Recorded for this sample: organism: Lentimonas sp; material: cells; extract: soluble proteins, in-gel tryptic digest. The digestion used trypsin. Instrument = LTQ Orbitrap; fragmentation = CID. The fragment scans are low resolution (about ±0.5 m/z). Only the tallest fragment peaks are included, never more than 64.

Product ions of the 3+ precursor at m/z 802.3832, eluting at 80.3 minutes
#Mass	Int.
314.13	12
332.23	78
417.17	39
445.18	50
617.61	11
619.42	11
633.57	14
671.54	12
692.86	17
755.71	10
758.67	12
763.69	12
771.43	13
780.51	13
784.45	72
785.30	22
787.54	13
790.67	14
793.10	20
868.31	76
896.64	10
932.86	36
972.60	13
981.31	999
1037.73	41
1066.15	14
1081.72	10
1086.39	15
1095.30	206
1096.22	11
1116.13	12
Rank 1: SIQDPEAFWAEAAEELHWFK as its M+1 isotope (confidence 75%); or none of these (confidence 25%)
Observed mass: 2404.128 Da (M+1 peak)
Fragment annotation: y14^2 = 868.31, y15^2 = 932.86, y16^2 = 981.31